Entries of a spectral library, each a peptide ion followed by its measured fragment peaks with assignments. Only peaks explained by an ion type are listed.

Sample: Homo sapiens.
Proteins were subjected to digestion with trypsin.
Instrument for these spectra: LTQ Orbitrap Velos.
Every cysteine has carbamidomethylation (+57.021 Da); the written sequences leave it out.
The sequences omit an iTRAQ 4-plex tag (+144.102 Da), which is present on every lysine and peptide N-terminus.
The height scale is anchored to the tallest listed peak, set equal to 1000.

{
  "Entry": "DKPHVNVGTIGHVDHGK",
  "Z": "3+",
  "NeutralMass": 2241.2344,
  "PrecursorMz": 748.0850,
  "Mz": [110.071,167.093,195.088,209.140,235.120,237.135,260.137,291.216,348.237,370.259,383.727,409.184,418.730,433.262,447.240,485.297,490.283,503.783,532.335,539.818,568.329,582.314,582.818,600.324,609.847,618.854,661.711,666.392,689.373,699.393,703.906,738.454,742.083,766.448,772.437,807.438,836.452,855.961,856.467,865.518,879.483,893.472,979.563,1164.626],
  "RelativeIntensity": [256,51,94,47,81,70,152,214,257,98,285,61,194,154,201,1000,697,92,238,192,248,52,56,535,470,111,214,51,53,346,112,50,160,198,133,50,142,62,83,91,99,320,50,114],
  "annotation": ["imm H","internal GH-CO","internal GH","internal HV-CO","internal PH","internal HV","b1","y1","y2","internal KP","b4^2+","internal GHVD","y6^2+","b5^2+","y7^2+","y3","b6^2+","y8^2+","b2","b7^2+","b8^2+","y4-H2O","y10^2+","y4","b9-H2O^2+","b9^2+","y16^3+","b10-H2O^2+","y12^2+","y5","b11^2+","a4","parent-H2O^3+","b4","b12^2+","y14^2+","y6","y15^2+","y15^2+ 13C","b5","b14^2+","y7","b6","y10"]
}
ID confidence: very strong

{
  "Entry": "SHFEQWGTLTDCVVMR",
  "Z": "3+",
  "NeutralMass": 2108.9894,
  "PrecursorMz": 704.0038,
  "Mz": [110.071,120.081,133.043,145.108,159.092,175.119,187.144,215.139,289.135,306.161,323.160,351.187,369.201,387.189,405.228,480.228,488.277,504.298,508.740,516.269,550.258,645.313,664.328,773.371,779.354,880.402,993.486,1151.554],
  "RelativeIntensity": [292,189,48,130,1000,245,106,58,45,84,105,45,162,249,138,84,73,102,306,165,158,357,416,458,275,369,64,78],
  "annotation": ["imm H","imm F","imm C(cam)","whole tag","imm W","y1","internal TL-CO","internal TL","y2-NH3","y2","b4^2+","b2-H2O","b2","b5^2+","y3","b6^2+","a3","y4","b7^2+","b3","b8-H2O^2+","b4","y5","b5","y6","y7","y8","y10"]
}
ID confidence: very strong

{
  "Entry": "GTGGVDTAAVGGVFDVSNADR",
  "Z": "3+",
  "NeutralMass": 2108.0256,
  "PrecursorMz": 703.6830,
  "Mz": [120.081,129.102,157.098,175.119,214.119,263.103,417.223,458.202,475.221,488.298,516.291,562.259,631.318,661.327,714.355,732.367,775.412,776.352,803.401,874.440,923.423,973.507,1079.522,1136.534],
  "RelativeIntensity": [249,81,60,454,148,110,126,80,95,78,340,475,581,626,483,383,67,471,602,1000,550,74,69,183],
  "annotation": ["imm F","internal GV-CO","internal GV","y1","internal GGV","internal FD","b4","y4-NH3","y4","a5","b5","y5","b6","y6","b7-H2O","b7","a8","y7","b8","b9","y8","b10","y10","y11"]
}
ID confidence: very strong

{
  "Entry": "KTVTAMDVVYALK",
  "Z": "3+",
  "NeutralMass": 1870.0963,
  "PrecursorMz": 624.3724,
  "Mz": [104.053,136.076,145.108,187.108,207.113,215.102,235.108,235.144,247.075,263.139,291.215,309.215,334.177,350.734,359.739,386.253,395.258,404.299,460.778,475.337,509.284,518.292,567.826,638.400,700.458,718.470,737.469,771.499,789.508,836.537,920.550,951.564,1035.575,1134.641],
  "RelativeIntensity": [14,88,25,13,28,12,25,30,13,20,270,29,16,45,57,41,130,259,45,251,12,1000,136,357,29,14,118,21,47,16,15,16,93,23],
  "annotation": ["imm M","imm Y","whole tag","internal DV-CO","internal YA-CO","internal DV","internal YA","internal VY-CO","internal MD","internal VY","y1","b3^2+","internal VYA","b4-H2O^2+","b4^2+","b5-H2O^2+","b5^2+","y2","b6^2+","y3","b7-H2O^2+","b7^2+","b8^2+","y4","b4-H2O","b4","y5","b5-H2O","b5","y6","b6","y7","b7","b8"]
}
ID confidence: very strong

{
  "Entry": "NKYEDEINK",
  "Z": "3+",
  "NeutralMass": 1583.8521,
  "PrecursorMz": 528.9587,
  "Mz": [136.076,145.109,291.216,347.713,387.247,388.233,405.260,412.233,460.741,469.747,518.345,522.957,523.288,534.269,590.813,629.378,647.388,663.866,762.415],
  "RelativeIntensity": [101,260,451,92,74,117,446,340,54,1000,229,150,169,500,63,135,286,89,133],
  "annotation": ["imm Y","whole tag","y1","b3^2+","y2-H2O","y2-NH3","y2","b4^2+","b5-H2O^2+","b5^2+","y3","parent-H2O^3+","parent-NH3^3+","b6^2+","b7^2+","y4-H2O","y4","y8^2+","y5"]
}
ID confidence: very strong

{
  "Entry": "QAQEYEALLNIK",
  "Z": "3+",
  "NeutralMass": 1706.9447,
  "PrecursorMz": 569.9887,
  "Mz": [102.055,136.076,145.108,185.129,199.181,200.140,201.087,227.176,228.134,273.168,291.215,293.114,341.217,344.206,404.299,472.263,501.316,518.342,573.312,601.306,614.403,631.427,744.514,764.371,815.549,865.418,893.412,964.451,1077.539],
  "RelativeIntensity": [89,480,158,34,64,70,28,34,96,100,1000,105,48,102,516,279,230,835,55,892,98,473,94,374,72,29,522,417,31],
  "annotation": ["imm E","imm Y","whole tag","internal AL","internal LL-CO","internal LN-CO","internal EA","internal LL","internal LN","b1","y1","internal EY","internal LLN","b2","y2","b3","y3-NH3","y3","a4","b4","y4-NH3","y4","y5","b5","y6","a6","b6","b7","b8"]
}
ID confidence: very strong